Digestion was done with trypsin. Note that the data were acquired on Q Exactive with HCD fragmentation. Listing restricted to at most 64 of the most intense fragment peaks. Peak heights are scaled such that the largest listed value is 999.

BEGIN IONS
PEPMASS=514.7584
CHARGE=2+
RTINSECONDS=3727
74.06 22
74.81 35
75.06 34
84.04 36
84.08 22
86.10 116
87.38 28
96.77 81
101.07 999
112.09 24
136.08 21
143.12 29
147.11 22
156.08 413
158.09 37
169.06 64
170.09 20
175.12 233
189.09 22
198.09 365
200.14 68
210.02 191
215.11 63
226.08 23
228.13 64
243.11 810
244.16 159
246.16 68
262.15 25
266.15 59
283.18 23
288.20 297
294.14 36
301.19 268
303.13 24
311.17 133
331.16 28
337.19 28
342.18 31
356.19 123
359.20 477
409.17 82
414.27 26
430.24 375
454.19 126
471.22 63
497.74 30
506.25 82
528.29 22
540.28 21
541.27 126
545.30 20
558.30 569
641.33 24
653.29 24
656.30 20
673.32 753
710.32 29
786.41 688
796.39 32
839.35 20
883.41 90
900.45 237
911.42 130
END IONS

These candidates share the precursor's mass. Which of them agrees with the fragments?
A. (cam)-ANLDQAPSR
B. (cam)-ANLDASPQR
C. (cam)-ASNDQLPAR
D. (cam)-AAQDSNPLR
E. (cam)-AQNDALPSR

Answer A: (cam)-ANLDQAPSR. Ion types: b and y; matched: 11 for A, 8 for B, 3 for C, 3 for D and 4 for E.

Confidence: very likely, 85%
Explained peaks:
175.12	y1
262.15	y2
359.20	y3
430.24	y4
558.30	y5
673.32	y6
786.41	y7
900.45	y8
243.11	b2
356.19	b3
471.22	b4
158.09	y1-NH3
342.18	y3-NH3
540.28	y5-H2O
541.27	y5-NH3
656.30	y6-NH3
226.08	b2-NH3
454.19	b4-NH3
101.07	a1
215.11	a2
506.25	precursor-NH3++
200.14	internal NL-CO
228.13	internal NL
84.04	Q-NH3 immonium
86.10	L/I immonium
112.09	R-NH3 immonium